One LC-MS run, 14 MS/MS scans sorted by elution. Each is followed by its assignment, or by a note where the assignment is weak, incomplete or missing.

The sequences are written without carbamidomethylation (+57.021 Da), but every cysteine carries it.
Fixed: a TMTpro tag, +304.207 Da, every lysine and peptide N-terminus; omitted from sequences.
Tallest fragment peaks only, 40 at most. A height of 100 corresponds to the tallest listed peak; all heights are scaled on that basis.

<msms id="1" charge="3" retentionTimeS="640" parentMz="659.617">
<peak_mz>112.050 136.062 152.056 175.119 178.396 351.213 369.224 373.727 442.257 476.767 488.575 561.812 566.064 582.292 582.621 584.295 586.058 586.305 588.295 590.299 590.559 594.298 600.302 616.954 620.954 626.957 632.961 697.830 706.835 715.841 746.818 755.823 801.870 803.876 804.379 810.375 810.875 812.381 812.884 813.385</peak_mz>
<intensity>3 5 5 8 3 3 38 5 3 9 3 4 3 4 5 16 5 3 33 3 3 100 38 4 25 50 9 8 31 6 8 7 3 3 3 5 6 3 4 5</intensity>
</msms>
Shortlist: {"TPSRHS[Phospho]CSGSS[Phospho]PPR": 0.60, "TPSRHSCS[Phospho]GSS[Phospho]PPR": 0.15, "TPSRHS[Phospho]CS[Phospho]GSSPPR": 0.05}
The peaks do not settle the modification site.
Annotation, assuming the first: {"y1": 175.119, "y3-H2O": 351.213, "y3": 369.224, "b4^2+": 373.727, "b5^2+": 442.257, "b6-H3PO4^2+": 476.767, "y6-H3PO4": 582.292, "b8-H3PO4^2+": 600.302, "prec-H3PO4^3+": 626.957, "b11-H3PO4^2+": 755.823}

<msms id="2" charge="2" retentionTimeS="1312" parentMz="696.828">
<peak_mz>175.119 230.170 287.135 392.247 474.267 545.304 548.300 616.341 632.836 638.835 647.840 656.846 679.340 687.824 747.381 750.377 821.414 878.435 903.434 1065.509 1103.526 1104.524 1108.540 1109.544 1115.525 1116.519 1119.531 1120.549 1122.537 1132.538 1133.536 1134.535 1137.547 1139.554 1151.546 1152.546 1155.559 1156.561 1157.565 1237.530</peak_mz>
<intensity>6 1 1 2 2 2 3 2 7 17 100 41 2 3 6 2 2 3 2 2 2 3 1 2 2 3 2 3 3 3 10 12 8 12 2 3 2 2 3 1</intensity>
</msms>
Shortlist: {"SSS[Phospho]MAAGLER": 0.60, "SS[Phospho]SMAAGLER": 0.35}
The peaks do not settle the modification site.
Annotation, assuming the first: {"y1": 175.119, "y2-NH3": 287.135, "b1": 392.247, "y4": 474.267, "y5": 545.304, "b3-H3PO4": 548.300, "y6": 616.341, "prec-H3PO4^2+": 647.840, "b4-H3PO4": 679.340, "prec-H2O^2+": 687.824, "y7": 747.381, "b5-H3PO4": 750.377, "b6-H3PO4": 821.414, "b7-H3PO4": 878.435, "y9-H3PO4": 903.434}

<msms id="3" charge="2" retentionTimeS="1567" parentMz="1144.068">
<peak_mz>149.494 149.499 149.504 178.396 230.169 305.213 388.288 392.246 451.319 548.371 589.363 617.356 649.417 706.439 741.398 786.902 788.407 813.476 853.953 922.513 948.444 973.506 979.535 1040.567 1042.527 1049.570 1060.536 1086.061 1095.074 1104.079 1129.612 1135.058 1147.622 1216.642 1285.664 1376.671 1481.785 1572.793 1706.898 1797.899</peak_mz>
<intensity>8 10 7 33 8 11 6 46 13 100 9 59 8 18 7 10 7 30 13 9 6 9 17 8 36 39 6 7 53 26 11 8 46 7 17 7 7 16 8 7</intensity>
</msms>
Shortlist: {"SPQPVCS[Phospho]PAGSEGTPK": 0.99}
Modified residues: phosphorylation on S7
Order taken from the database: P2-Q3, P4-V5, P8-A9, S11-E12
Annotation: {"tag ion": 305.213, "b1": 392.246, "y1": 451.319, "y2": 548.371, "a3": 589.363, "b3": 617.356, "y3": 649.417, "y4": 706.439, "y13-H3PO4^2+": 786.902, "b5": 813.476, "y6": 922.513, "y15^2+": 948.444, "b6": 973.506, "y7": 979.535, "b7-H3PO4": 1042.527, "prec-H3PO4^2+": 1095.074, "y9-H2O": 1129.612, "prec-H2O^2+": 1135.058, "y9": 1147.622, "y10-H3PO4": 1216.642, "y11-H3PO4": 1376.671, "y13-H3PO4": 1572.793, "y15-H3PO4": 1797.899}

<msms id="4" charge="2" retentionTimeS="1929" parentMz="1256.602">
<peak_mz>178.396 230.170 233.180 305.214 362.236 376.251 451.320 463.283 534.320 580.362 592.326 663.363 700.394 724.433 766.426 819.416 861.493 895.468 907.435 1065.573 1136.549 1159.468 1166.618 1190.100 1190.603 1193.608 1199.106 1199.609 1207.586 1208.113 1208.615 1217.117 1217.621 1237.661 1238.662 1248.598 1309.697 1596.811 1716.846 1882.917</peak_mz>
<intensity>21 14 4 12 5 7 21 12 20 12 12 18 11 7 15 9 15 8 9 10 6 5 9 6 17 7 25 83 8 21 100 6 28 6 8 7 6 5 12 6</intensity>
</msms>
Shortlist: {"GTEAS[Phospho]SGTEAATGLEGEEK": 0.45, "GTEASS[Phospho]GTEAATGLEGEEK": 0.40, "GTEASSGT[Phospho]EAATGLEGEEK": 0.10}
The peaks do not settle the modification site.
Annotation, assuming the first: {"tag ion": 305.214, "b1": 362.236, "y1": 451.320, "b2": 463.283, "y2": 580.362, "b3": 592.326, "b4": 663.363, "y4": 766.426, "b6-H3PO4": 819.416, "y5": 895.468, "y7": 1065.573, "y8": 1166.618, "y9": 1237.661, "y9 13C": 1238.662, "b11-H3PO4": 1248.598}

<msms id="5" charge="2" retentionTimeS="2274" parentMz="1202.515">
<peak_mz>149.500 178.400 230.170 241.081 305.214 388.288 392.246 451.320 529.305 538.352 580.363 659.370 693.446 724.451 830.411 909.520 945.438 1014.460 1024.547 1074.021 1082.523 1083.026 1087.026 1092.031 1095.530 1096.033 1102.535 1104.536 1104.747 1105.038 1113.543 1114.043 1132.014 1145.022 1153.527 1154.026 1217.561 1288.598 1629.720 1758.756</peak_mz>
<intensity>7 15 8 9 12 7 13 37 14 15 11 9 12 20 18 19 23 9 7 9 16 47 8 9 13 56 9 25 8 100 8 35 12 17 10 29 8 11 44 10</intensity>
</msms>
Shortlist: {"SHWDDS[Phospho]TS[Phospho]DSELEK": 0.65, "SHWDDS[Phospho]T[Phospho]SDSELEK": 0.15, "SHWDDST[Phospho]S[Phospho]DSELEK": 0.15}
The peaks do not settle the modification site.
Annotation, assuming the first: {"tag ion": 305.214, "b1": 392.246, "y1": 451.320, "b2": 529.305, "y2": 580.363, "y3": 693.446, "b4": 830.411, "y5": 909.520, "b5": 945.438, "b6-H3PO4": 1014.460, "y6": 1024.547, "prec-H3PO4^2+": 1153.527}

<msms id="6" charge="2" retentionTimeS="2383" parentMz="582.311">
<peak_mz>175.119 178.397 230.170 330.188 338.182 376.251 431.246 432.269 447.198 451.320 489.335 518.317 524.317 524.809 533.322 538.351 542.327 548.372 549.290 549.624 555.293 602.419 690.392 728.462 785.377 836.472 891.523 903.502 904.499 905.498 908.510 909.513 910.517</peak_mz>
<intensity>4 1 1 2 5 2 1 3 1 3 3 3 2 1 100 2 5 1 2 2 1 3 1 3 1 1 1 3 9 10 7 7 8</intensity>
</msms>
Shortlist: {"AILGS[Phospho]YR": 0.95}
Modified residues: phosphorylation on S5
Order taken from the database: G4-S5
Annotation: {"y1": 175.119, "y2": 338.182, "b1": 376.251, "b2": 489.335, "prec-H3PO4^2+": 533.322, "b3": 602.419, "y6-H3PO4": 690.392, "b5-H3PO4": 728.462, "b6-H3PO4": 891.523}

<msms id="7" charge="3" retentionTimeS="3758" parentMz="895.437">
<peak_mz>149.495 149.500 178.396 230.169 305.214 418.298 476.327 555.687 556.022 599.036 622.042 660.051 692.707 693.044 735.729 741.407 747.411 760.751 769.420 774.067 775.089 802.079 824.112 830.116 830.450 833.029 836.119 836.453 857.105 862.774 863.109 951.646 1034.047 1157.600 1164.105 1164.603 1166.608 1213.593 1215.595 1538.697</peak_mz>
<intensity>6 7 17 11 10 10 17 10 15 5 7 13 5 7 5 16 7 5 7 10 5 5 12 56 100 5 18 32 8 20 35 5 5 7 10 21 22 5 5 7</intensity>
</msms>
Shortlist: {"LTKPKS[Phospho]DES[Phospho]DEDTF": 0.30, "LTKPKS[Phospho]DESDEDT[Phospho]F": 0.25}
The peaks do not settle the modification site.
Annotation, assuming the first: {"tag ion": 305.214, "b1": 418.298, "b3^2+": 476.327, "b7-H3PO4^2+": 833.029, "prec-H3PO4^3+": 862.774, "prec-H3PO4^3+ 13C": 863.109, "b3": 951.646}

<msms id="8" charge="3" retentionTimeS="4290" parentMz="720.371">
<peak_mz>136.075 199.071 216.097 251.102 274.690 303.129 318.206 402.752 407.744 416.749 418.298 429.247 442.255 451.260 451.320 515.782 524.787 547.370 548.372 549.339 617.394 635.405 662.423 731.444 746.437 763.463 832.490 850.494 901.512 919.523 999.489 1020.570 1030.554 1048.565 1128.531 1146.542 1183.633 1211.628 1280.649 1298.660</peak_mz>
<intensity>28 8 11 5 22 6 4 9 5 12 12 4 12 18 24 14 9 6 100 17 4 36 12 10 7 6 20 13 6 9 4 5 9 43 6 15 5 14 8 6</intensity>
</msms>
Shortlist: {"LMLS[Phospho]TSEYSQSPK": 0.90, "LMLST[Phospho]SEYSQSPK": 0.10}
The peaks do not settle the modification site.
Modified residues: phosphorylation on S4
Order taken from the database: S4-E7
Annotation, assuming the first: {"Y immonium": 136.075, "SQ internal": 216.097, "YS internal": 251.102, "y2^2+": 274.690, "SQS internal": 303.129, "y3^2+": 318.206, "y5-H2O^2+": 416.749, "b1": 418.298, "y1": 451.320, "y2": 548.372, "b2": 549.339, "y3-H2O": 617.394, "y3": 635.405, "b3": 662.423, "b4-H3PO4": 731.444, "y4-NH3": 746.437, "y4": 763.463, "b5-H3PO4": 832.490, "y5": 850.494, "b6-H3PO4": 919.523, "b6-H2O": 999.489, "b7-H3PO4": 1048.565, "b7-H2O": 1128.531, "b7": 1146.542, "b8-H3PO4": 1211.628, "b9-H3PO4": 1298.660}

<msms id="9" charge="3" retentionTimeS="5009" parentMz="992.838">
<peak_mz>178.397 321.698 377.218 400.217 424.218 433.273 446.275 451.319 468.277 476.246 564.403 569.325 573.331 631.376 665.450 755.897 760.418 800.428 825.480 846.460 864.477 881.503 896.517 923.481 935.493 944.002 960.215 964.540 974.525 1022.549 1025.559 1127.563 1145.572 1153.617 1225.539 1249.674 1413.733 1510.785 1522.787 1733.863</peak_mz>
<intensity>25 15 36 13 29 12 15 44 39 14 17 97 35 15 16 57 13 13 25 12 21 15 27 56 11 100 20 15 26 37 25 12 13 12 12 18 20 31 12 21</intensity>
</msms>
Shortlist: {"YTPPTQPPIS[Phospho]PPYQEACTLK": 0.98}
Modified residues: phosphorylation on S10
Order taken from the database: P3-T5, Q6-S10, P12-Y13
Annotation: {"PPTQ internal": 424.218, "y1": 451.319, "b1": 468.277, "y2": 564.403, "b2": 569.325, "y3": 665.450, "y10^2+": 755.897, "y4": 825.480, "b5-H2O": 846.460, "b5": 864.477, "y5": 896.517, "y14-H3PO4^2+": 944.002, "b6-H2O": 974.525, "y6": 1025.559, "y7": 1153.617, "y9": 1413.733, "y10": 1510.785}

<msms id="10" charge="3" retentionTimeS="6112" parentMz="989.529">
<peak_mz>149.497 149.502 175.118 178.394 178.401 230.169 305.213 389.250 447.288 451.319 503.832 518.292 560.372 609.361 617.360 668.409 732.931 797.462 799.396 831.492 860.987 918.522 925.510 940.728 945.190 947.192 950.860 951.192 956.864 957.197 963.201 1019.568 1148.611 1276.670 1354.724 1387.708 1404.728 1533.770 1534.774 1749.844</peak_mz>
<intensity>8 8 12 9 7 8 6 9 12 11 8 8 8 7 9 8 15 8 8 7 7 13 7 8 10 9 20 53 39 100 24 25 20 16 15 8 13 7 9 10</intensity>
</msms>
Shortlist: {"KSS[Phospho]LLSEEQQETSTLVETIR": 0.45, "KS[Phospho]SLLSEEQQETSTLVETIR": 0.45}
The peaks do not settle the modification site.
Annotation, assuming the first: {"y1": 175.118, "tag ion": 305.213, "y3": 389.250, "b3-H3PO4^2+": 447.288, "b4-H3PO4^2+": 503.832, "y4": 518.292, "b5-H3PO4^2+": 560.372, "b5^2+": 609.361, "y5": 617.360, "b7-H3PO4^2+": 668.409, "b8-H3PO4^2+": 732.931, "y7": 831.492, "b10-H3PO4^2+": 860.987, "y8": 918.522, "b11-H3PO4^2+": 925.510, "prec-H3PO4^3+": 956.864, "prec-H3PO4^3+ 13C": 957.197, "y9": 1019.568, "y10": 1148.611, "y11": 1276.670, "y12-NH3": 1387.708, "y12": 1404.728, "y13": 1533.770, "y13 13C": 1534.774, "y15": 1749.844}

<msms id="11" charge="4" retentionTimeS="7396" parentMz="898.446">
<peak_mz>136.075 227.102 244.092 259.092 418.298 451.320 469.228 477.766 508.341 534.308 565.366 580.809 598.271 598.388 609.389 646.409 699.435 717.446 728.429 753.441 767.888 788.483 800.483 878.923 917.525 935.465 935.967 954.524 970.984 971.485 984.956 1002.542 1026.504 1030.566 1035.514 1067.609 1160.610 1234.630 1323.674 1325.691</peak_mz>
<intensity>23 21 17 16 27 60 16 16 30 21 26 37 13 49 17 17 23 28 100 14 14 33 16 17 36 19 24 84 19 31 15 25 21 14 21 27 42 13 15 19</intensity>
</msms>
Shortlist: {"IFYPEIEEVQALDDTERGS[Phospho]GGFGSTGK": 0.65, "IFYPEIEEVQALDDT[Phospho]ERGSGGFGSTGK": 0.30}
The peaks do not settle the modification site.
Annotation, assuming the first: {"Y immonium": 136.075, "PE internal": 227.102, "EE internal": 259.092, "b1": 418.298, "y1": 451.320, "PEIE internal": 469.228, "y2": 508.341, "b2": 565.366, "PEIEE internal": 598.271, "y3": 609.389, "b3": 728.429, "y5": 753.441, "y15-H3PO4^2+": 878.923, "y16-H3PO4^2+": 935.465, "y16-H3PO4^2+ 13C": 935.967, "b5": 954.524, "y17-H3PO4^2+": 970.984, "y17-H3PO4^2+ 13C": 971.485, "b6": 1067.609, "b8": 1325.691}

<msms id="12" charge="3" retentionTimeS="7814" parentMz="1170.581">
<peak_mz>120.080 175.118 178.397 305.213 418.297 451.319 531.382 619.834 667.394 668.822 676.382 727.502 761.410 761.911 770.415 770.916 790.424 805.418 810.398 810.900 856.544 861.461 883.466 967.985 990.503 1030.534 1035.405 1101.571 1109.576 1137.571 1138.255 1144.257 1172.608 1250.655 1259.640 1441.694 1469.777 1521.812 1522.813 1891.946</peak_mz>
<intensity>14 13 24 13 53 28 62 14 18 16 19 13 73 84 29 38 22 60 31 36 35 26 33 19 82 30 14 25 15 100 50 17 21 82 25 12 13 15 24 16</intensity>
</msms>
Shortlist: {"LLPVEPCDLTEGFDPSVPPRT[Phospho]PQEYLR": 0.90}
Modified residues: phosphorylation on T21
Order taken from the database: P3-V4, P6-D14, P15-V17, P18-T21, P22-L26
Annotation: {"F immonium": 120.080, "y1": 175.118, "tag ion": 305.213, "b1": 418.297, "b2": 531.382, "y10-H3PO4^2+": 619.834, "y10^2+": 668.822, "b4": 727.502, "y13-H3PO4^2+": 761.410, "y13-H3PO4^2+ 13C": 761.911, "y6": 805.418, "y13^2+": 810.398, "y13^2+ 13C": 810.900, "b5": 856.544, "y13-H3PO4": 1521.812, "y13-H3PO4 13C": 1522.813}

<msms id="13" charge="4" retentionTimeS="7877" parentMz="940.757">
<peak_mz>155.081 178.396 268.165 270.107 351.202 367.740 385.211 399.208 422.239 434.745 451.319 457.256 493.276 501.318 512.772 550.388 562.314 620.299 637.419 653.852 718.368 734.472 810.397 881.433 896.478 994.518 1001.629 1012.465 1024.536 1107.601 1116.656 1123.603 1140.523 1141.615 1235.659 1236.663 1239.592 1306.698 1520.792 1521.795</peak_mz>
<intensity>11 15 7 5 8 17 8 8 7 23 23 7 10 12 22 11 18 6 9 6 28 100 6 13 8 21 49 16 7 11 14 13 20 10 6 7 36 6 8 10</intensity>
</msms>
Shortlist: {"EGASS[Phospho]PVQVPGPVAASTEALLQAVDPGLPSVK": 0.65, "EGAS[Phospho]SPVQVPGPVAASTEALLQAVDPGLPSVK": 0.25}
The peaks do not settle the modification site.
Annotation, assuming the first: {"PG internal": 155.081, "PVA internal": 268.165, "DPG internal": 270.107, "VPGP internal": 351.202, "y4^2+": 367.740, "PGPVA internal": 422.239, "y1": 451.319, "PGPVAA internal": 493.276, "y7^2+": 501.318, "y2": 550.388, "b3": 562.314, "y3": 637.419, "b5-H3PO4": 718.368, "y4": 734.472, "y7": 1001.629, "b7": 1012.465, "y8": 1116.656, "b8": 1140.523, "b9-H3PO4": 1141.615, "b9": 1239.592}

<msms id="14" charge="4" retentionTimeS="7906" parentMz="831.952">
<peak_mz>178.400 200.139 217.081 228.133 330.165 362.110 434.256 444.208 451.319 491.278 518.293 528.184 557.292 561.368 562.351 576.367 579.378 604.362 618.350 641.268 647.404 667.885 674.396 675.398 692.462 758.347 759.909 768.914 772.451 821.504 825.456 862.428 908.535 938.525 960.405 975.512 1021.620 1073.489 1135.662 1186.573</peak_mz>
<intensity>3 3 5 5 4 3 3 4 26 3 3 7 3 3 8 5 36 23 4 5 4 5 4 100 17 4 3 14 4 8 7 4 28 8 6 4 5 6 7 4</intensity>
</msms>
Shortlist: {"EGLAPPS[Phospho]PSLVSDLLSELNISEIQK": 0.95}
Modified residues: phosphorylation on S7
Order taken from the database: P6-L18
Annotation: {"LN-CO internal": 200.139, "SE internal": 217.081, "LN internal": 228.133, "LSE internal": 330.165, "PPS[Phospho] internal": 362.110, "b1": 434.256, "SELN internal": 444.208, "y1": 451.319, "b2": 491.278, "y2-H2O": 561.368, "y2-NH3": 562.351, "a3": 576.367, "y2": 579.378, "b3": 604.362, "a4": 647.404, "b4": 675.398, "y3": 692.462, "b5": 772.451, "y4": 821.504, "y5": 908.535, "b7-H3PO4": 938.525, "y6": 1021.620, "y7": 1135.662}

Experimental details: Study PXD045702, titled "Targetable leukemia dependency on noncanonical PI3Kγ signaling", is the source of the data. Material from Homo sapiens was analysed. Conditions of this sample: extract: phosphopeptide enrichment (Fe-NTA). Proteins were cut into peptides with trypsin. Acquisition: HCD on Orbitrap Fusion Lumos.